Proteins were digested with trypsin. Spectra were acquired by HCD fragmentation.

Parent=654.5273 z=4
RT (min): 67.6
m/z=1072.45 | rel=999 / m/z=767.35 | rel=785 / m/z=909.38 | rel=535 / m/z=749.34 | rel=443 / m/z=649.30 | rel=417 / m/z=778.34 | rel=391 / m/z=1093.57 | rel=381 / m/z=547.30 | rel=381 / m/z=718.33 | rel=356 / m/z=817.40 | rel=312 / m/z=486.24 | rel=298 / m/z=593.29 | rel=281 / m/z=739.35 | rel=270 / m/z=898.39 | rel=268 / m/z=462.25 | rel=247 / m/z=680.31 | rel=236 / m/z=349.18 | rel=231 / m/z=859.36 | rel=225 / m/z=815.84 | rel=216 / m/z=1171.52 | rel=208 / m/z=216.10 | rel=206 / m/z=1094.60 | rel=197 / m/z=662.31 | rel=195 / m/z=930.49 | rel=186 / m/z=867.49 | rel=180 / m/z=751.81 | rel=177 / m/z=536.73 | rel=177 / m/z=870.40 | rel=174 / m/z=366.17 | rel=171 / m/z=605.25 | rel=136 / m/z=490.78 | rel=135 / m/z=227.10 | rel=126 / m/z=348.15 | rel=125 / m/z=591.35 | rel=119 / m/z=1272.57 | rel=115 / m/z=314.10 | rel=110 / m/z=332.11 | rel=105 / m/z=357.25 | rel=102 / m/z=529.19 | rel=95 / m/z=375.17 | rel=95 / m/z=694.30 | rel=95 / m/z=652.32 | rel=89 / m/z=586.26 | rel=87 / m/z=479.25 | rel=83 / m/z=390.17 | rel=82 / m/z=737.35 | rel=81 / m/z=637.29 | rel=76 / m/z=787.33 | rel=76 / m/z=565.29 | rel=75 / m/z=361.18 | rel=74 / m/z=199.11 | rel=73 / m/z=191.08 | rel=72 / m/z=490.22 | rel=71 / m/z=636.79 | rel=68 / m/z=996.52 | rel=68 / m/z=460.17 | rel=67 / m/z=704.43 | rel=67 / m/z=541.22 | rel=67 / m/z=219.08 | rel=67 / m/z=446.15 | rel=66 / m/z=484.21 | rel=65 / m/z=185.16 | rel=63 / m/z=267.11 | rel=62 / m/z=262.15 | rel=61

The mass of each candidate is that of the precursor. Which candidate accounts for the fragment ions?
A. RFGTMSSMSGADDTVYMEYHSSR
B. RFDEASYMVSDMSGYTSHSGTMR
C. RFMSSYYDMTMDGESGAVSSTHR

A = RFGTMSSMSGADDTVYMEYHSSR. Matched b and y ions stand at 22 for A, 1 for B and 0 for C.

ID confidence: 99%
Identified fragments: 191.08 [int MS-CO] | 216.10 [int SGA] | 219.08 [int MS] | 262.15 [y_2] | 314.10 [int DDT-H2O] | 332.11 [int DDT] | 349.18 [y_3] | 375.17 [b_7-H2O++] | 462.25 [b_4] | 484.21 [b_9-H2O++] | 486.24 [y_4] | 536.73 [y_8++] | 565.29 [a_5] | 586.26 [y_9++] | 593.29 [b_5] | 636.79 [y_10++] | 637.29 [y_10++ iso1] | 649.30 [y_5] | 652.32 [a_6] | 662.31 [b_6-H2O] | 680.31 [b_6] | 694.30 [y_11++] | 739.35 [a_7] | 749.34 [b_7-H2O] | 751.81 [y_12++] | 767.35 [b_7] | 778.34 [y_6] | 787.33 [y_13++] | 815.84 [y_14++] | 859.36 [y_15++] | 870.40 [a_8] | 898.39 [b_8] | 909.38 [y_7] | 1072.45 [y_8] | 1171.52 [y_9] | 1272.57 [y_10]